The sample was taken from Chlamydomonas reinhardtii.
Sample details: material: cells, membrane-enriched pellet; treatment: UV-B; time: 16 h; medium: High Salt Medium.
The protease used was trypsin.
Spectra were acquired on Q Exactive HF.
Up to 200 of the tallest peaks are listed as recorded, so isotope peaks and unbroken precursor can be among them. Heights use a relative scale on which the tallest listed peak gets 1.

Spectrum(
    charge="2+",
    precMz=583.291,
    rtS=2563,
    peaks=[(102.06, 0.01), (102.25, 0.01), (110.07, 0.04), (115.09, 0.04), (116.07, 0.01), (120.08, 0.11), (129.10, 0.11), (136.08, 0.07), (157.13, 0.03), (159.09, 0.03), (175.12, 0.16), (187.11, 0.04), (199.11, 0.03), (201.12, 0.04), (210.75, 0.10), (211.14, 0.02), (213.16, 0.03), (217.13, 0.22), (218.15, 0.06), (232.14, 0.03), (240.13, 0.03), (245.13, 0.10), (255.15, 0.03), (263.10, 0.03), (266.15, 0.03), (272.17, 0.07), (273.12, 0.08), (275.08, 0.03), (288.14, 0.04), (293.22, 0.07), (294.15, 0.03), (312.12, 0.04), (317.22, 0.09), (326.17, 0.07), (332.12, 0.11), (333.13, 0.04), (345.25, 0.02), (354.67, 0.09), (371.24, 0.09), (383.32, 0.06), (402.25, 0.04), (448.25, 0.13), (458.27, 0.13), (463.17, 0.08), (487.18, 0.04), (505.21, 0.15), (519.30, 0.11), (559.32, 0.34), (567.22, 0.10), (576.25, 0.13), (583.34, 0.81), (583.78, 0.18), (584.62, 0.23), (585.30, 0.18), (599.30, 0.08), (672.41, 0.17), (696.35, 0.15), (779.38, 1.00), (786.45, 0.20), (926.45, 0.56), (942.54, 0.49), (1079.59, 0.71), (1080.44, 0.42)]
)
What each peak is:
  218.15 y2
  317.22 y3
  448.25 y4
  519.30 y5
  779.38 y7
  926.45 y8
  240.13 b3
  129.10 y1-H2O
  201.12 y2-NH3
  115.09 a2
  332.12 int(MEA)
  463.17 int(MEAM)
  505.21 int(PFME)
  576.25 int(PFMEA)
  102.06 E immonium
  120.08 F immonium
Ranked matches:
  AAPFMEAMVAK | near certain
Modifications: none; Chemical formula: C52H84N12O14S2; Bond coverage: 6 of 10; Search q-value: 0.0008; Protein's organism: Chlamydomonas reinhardtii; Measured neutral mass: 1164.567 Da